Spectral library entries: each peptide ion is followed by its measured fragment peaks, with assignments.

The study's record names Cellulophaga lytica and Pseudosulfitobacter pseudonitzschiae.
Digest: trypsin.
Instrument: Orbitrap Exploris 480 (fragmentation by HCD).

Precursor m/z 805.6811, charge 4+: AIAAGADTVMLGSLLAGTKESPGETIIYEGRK
1478.766:6 = y13
1447.757:4
1383.227:10 = y26++
1349.704:12 = y12
1326.214:13
1325.744:13
1276.175:11 = b27-NH3++
1275.189:23 = y24++
1262.676:17 = y11
1225.654:78 = y23++
1217.141:6 = y23-NH3++
1216.662:6 = y23-H2O++
1160.134:58 = y22++
1152.562:4
1151.603:7
1151.120:5 = y22-H2O++
1136.569:7
1134.557:6
1105.059:10
1103.595:100 = y21++
1095.078:6 = y21-NH3++
1094.601:8
1075.083:20 = y20++
1044.547:7
1044.052:5
1031.569:14 = y19++
1012.868:7
1012.547:6
993.522:4
988.860:5 = y29+++
979.559:8 = y8
975.019:29 = y18++
965.502:8
965.152:6
946.507:5
922.485:7 = y26+++
918.481:30 = y17++
884.148:5 = y25+++
882.962:27 = y16++
878.514:8 = y7
858.450:6
854.448:8 = y15++
850.464:8 = y24+++
818.092:11
817.443:23 = y23+++
803.930:4 = y14++
796.896:7
788.393:5
787.423:10
773.760:9 = y22+++
765.427:25 = y6
759.382:6
736.063:13 = y21+++
723.875:8
688.341:6
675.362:5 = y12++
659.328:4
652.343:27 = y5
646.286:4
631.842:10 = y11++
586.283:7
568.269:8
557.241:5
515.246:5
497.237:7
489.279:7 = y4
487.219:5
455.263:5 = b6
447.190:5 = internal DTVM
444.209:9
427.269:6 = a6
426.201:10
386.167:10
384.224:8 = b5
369.179:4
360.236:7 = y3
345.141:9 = internal GADT
342.177:7
327.204:11 = b4
327.130:7
316.153:6 = internal DTV
315.130:10 = internal AGAD
299.207:6 = a4
298.140:9 = internal DTV-H2O
271.140:15 = internal AAGA
256.166:58 = b3
244.094:8 = internal GAD
243.145:9
217.136:5
217.082:5 = internal DT
211.145:5
201.125:5 = internal TV
200.103:17 = internal AAG
185.128:69 = b2
157.134:92 = a2
143.081:8 = internal AA
136.076:13 = imm Y
129.102:8 = y1-H2O
129.066:5 = internal AG
115.087:11 = internal AA-CO
Match probability: 99%

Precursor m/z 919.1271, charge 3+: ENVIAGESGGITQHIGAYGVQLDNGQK
1728.864:3 = y16
1627.800:4 = y15
1499.757:13 = y14
1498.733:3
1427.686:3
1362.700:15 = y13
1342.636:3
1271.595:3
1256.644:7 = y25++
1249.618:43 = y12
1232.591:4 = y12-NH3
1207.106:43 = y24++
1198.604:7 = y24-NH3++
1192.601:6 = y11
1185.652:6
1179.585:5
1164.593:3
1152.051:11
1150.563:100 = y23++
1142.063:16 = y23-NH3++
1141.571:7 = y23-H2O++
1121.561:14 = y10
1116.526:9
1115.057:83 = y22++
1108.540:6
1107.517:4
1106.544:13 = y22-NH3++
1106.051:7 = y22-H2O++
1097.537:3
1087.520:5
1086.547:11 = y21++
1077.538:4 = y21-H2O++
1051.520:15
1022.020:32 = y20++
1013.512:5 = y20-NH3++
980.481:9
978.502:14 = y19++
958.499:19 = y9
949.993:6 = y18++
941.472:3 = y9-NH3
938.436:8
921.478:3 = y17++
910.454:6
902.465:5
901.476:7 = y8
867.395:7
864.937:12 = y16++
812.417:3
802.405:14 = y7
794.421:5
785.381:6 = y7-NH3
750.383:8 = y14++
707.380:3
681.331:3
674.349:13 = y6
653.314:4
572.271:4
561.264:14 = y5
544.267:4
527.285:9 = b5
522.268:3
510.258:5 = b5-NH3
509.275:6 = b5-H2O
499.288:4 = a5
482.263:5
456.245:17 = b4
446.236:27 = y4
439.230:4
438.235:18 = b4-H2O
429.206:4 = y4-NH3
428.249:3 = a4
414.199:7
411.229:6
410.241:12
393.209:5
386.205:3
369.176:3
343.161:93 = b3
332.194:7 = y3
325.151:40 = b3-H2O
315.167:8 = a3
297.156:28
280.129:5
272.172:6
244.093:87 = b2
226.082:25 = b2-H2O
216.098:5 = a2
214.119:4 = internal NV
213.160:4 = internal VI
199.071:4
186.124:3 = internal NV-CO
185.165:6 = internal VI-CO
185.129:3 = internal IA
147.113:3 = y1
129.103:4 = y1-H2O
127.902:4
127.846:3
123.899:3
102.166:6
102.055:4 = a1
Match probability: 99%

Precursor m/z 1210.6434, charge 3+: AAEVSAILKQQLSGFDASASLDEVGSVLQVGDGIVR
1902.024:3
1813.971:3 = y18
1743.956:5
1742.904:8 = y17
1729.918:4 = b17
1658.879:5 = b16
1655.909:6 = y16
1543.835:19 = b15
1542.806:21 = y15
1494.788:3 = y29++
1442.706:3
1427.783:12 = y14
1396.763:3 = b14
1357.730:3
1339.771:9 = b13
1300.778:3
1298.739:25 = y13
1288.671:4
1252.729:26 = b12
1244.652:12 = b25++
1204.955:3 = precursor-NH3+++
1202.111:5
1199.676:100 = y12
1193.611:4
1192.634:3
1182.658:4 = y12-NH3
1181.676:4 = y12-H2O
1175.589:4
1167.125:4
1166.595:4 = b23++
1158.591:4
1142.655:30 = y11
1139.637:18 = b11
1102.046:4
1086.582:7
1080.464:3
1064.485:3
1058.538:3
1055.620:16 = y10
1036.066:4
1035.527:4
1018.542:3
1017.535:3
1011.583:10 = b10
988.011:4 = b20++
979.517:5
958.524:3
957.956:4
956.553:72 = y9
944.996:4
935.480:5 = b19-H2O++
908.971:4 = b18++
908.424:3
902.517:3
899.963:4 = b18-H2O++
883.526:5 = b9
882.546:4
865.463:5 = b17++
843.470:45 = y8
829.940:5 = b16++
826.446:4 = y8-NH3
815.449:4
772.429:3 = b15++
755.432:21 = b8
737.421:3 = b8-H2O
715.411:43 = y7
702.345:3
684.373:4
643.344:7
642.349:28 = b7
624.348:4
616.343:78 = y6
614.357:4
603.281:3
585.298:3
571.307:3
559.319:7 = y5
543.282:4
529.259:17 = b6
511.251:11 = b6-H2O
478.190:4
458.225:7 = b5
444.292:28 = y4
412.182:7
407.158:3 = internal SGFD
387.272:3 = y3
371.193:7 = b4
357.216:3 = internal GSVL
343.201:3 = a4
331.235:4
274.187:12 = y2
272.124:12 = b3
245.078:3 = internal DE
229.118:3 = internal EV
175.119:13 = y1
143.082:4 = b2
134.523:3
133.302:3
129.102:3
106.287:3
Match probability: 99%

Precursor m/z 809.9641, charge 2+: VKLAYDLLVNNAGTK
1391.756:64 = y13
1374.752:5
1373.761:3
1314.752:2 = b12
1278.669:62 = y12
1278.287:1
1261.651:4 = y12-NH3
1260.677:3
1207.632:58 = y11
1190.611:4 = y11-NH3
1189.638:2
1172.619:4
1129.661:1 = b10
1087.595:2
1057.556:2
1044.570:47 = y10
1035.559:4
1027.558:3
1015.624:7 = b9
964.527:2
929.543:31 = y9
917.566:3
916.550:11 = b8
912.521:2 = y9-NH3
903.477:2
888.575:3
816.458:31 = y8
803.468:9 = b7
801.917:3
801.385:8
800.957:5 = precursor-H2O++
799.436:2 = y8-NH3
792.423:2
788.463:2
775.476:2 = a7
765.421:2
760.429:30 = y14++
751.925:2 = y14-H2O++ M+1
751.428:1 = y14-H2O++
732.403:2
703.374:39 = y7
690.382:11 = b6
689.393:3
686.360:4
685.370:1 = y7-H2O
675.377:3
619.318:3
604.305:37 = y6
591.321:3
587.278:6 = y6-NH3
586.818:3
586.305:2
577.308:2
576.297:6
575.359:9 = b5
548.302:2
547.359:4 = a5
505.277:2
504.284:10
490.262:11 = y5
476.287:5 = internal KLAY
473.239:2 = y5-NH3
471.296:3
463.219:7 = internal LAYD
412.292:11 = b4
395.268:2 = b4-NH3
392.186:2
384.300:2 = a4
376.220:8 = y4
350.137:2 = internal AYD
348.195:2 = internal LAY
341.259:20 = b3
341.219:22
324.233:3
323.246:11 = b3-H2O
313.222:6 = internal KLA
305.183:9 = y3
299.211:2
270.181:27
252.173:3
248.161:4 = y2
228.171:35 = b2
228.137:3
224.177:2
211.146:2 = b2-NH3
197.167:2
185.130:3 = internal LA
183.150:5
157.135:2 = internal LA-CO
154.647:2
154.630:1
147.113:5 = y1
142.080:2
136.076:4 = imm Y
134.187:2
130.087:1 = y1-NH3
129.102:100 = y1-H2O
129.091:2
116.067:2
110.072:2
Match probability: 99%

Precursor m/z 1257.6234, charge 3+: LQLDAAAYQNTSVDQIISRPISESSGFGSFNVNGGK
3046.070:5
1766.395:12
1765.346:13 = y34++
1709.336:33
1708.815:13 = y33++
1651.810:25
1651.326:9 = y32++
1643.310:8
1615.797:28 = y31++
1607.271:8 = y31-NH3++
1602.306:7
1580.265:49 = y30++
1571.770:11 = y30-NH3++
1544.750:51 = y29++
1536.753:15
1536.224:12 = y29-NH3++
1527.732:9
1504.207:6
1473.679:8 = y15
1463.230:39 = y28++
1456.176:8
1454.709:26 = y28-NH3++
1446.732:8 = b27++
1400.640:9
1399.198:49 = y27++
1390.677:22 = y27-NH3++
1343.165:10
1342.680:29
1342.200:29
1291.645:26 = y25++
1251.977:8
1249.609:10
1248.625:31 = b23-H2O++
1248.152:9 = y24++
1240.573:6 = y13-NH3
1220.286:6
1214.281:6
1198.586:23 = y23++
1191.089:5
1171.574:8 = b11-H2O
1141.071:18 = y22++
1083.536:9 = y11
1077.549:17
1024.505:5
1020.513:23 = y20++
974.500:7 = b9
963.966:29 = y19++
920.969:7
879.428:13 = y9
846.434:17 = b8
735.378:10 = y7
733.356:7
683.370:29 = b7
665.359:7 = b7-H2O
655.375:7 = a7
612.337:26 = b6
605.304:6
594.320:7 = b6-H2O
588.309:17 = y6
584.335:6
570.288:13
567.312:9
555.315:8
554.257:6
553.261:13
541.297:20 = b5
513.303:9 = a5
499.252:17
496.279:6
484.272:7
482.227:16
474.267:12 = y5
470.262:17 = b4
453.235:6 = b4-NH3
442.229:10
428.217:16 = internal QLDA
411.184:11
383.199:4
375.199:23 = y4
371.192:13 = internal LDAA
357.178:10 = internal QLD
355.234:14 = b3
340.149:5
329.145:9 = internal DAAA
313.187:7
311.596:5
303.683:5
300.155:11 = internal LDA
268.167:6
261.155:8 = y3
258.109:11 = internal DAA
256.161:5
242.150:100 = b2
225.124:20 = b2-NH3
214.156:9 = a2
208.097:5
159.614:5
147.113:5 = y1
131.118:22
106.344:6
Match probability: 99%